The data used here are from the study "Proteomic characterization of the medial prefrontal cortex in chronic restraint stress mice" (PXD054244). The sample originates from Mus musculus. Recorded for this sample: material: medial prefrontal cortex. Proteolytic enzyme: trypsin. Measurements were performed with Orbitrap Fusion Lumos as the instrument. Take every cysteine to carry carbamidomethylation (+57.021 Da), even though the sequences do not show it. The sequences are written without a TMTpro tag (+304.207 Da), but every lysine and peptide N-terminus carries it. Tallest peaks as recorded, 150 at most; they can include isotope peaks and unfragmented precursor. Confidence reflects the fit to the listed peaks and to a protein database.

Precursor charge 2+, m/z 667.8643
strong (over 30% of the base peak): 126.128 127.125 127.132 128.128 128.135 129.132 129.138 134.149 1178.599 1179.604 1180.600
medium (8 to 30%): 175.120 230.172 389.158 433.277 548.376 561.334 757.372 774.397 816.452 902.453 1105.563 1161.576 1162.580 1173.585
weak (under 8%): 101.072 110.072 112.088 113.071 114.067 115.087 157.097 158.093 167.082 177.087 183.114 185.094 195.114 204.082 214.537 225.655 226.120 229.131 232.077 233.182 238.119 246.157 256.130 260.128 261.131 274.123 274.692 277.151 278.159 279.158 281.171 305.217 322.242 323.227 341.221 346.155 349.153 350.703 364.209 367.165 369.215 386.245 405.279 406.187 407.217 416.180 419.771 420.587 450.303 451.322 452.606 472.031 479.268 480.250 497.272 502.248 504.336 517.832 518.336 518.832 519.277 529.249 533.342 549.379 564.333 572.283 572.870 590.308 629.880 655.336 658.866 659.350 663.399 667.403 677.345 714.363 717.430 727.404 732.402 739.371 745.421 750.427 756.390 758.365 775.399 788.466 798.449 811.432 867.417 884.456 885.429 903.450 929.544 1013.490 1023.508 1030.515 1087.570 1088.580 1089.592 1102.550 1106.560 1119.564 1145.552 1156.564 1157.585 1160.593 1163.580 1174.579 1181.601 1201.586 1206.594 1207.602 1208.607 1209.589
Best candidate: QQPSALCAR [high, 99%]
Formula: C49[13C]7H96N16[15N]2O17S | Calculated mass: 1333.7097 Da | Backbone bonds with an ion: 8 of 8 | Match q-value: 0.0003 | Measured neutral mass: 1333.714 Da | Order not shown by the fragments: none
Fragment matches:
101.072,immonium Q
112.088,immonium R-NH3
126.128,reporter ion
127.125,reporter ion
127.132,reporter ion
128.128,reporter ion
128.135,reporter ion
129.132,reporter ion
129.138,reporter ion
134.149,reporter ion
158.093,y1-NH3
175.120,y1
229.131,y2-NH3
238.119,internal-PSA-H2O
246.157,y2
256.130,internal-PSA
305.217,intact tag
369.215,internal-PSAL
389.158,y3-NH3
405.279,a1
406.187,y3
433.277,b1
502.248,y4-NH3
519.277,y4
529.249,internal-PSALC
533.342,a2
561.334,b2
590.308,y5
658.866,precursor-H2O++
659.350,precursor-NH3++
677.345,y6
717.430,a4
727.404,b4-H2O
745.421,b4
756.390,y7-H2O
757.372,y7-NH3
774.397,y7
775.399,y7 13C
788.466,a5
798.449,b5-H2O
816.452,b5
884.456,y8-H2O
885.429,y8-NH3
902.453,y8
903.450,y8 13C
929.544,b6
1160.593,b8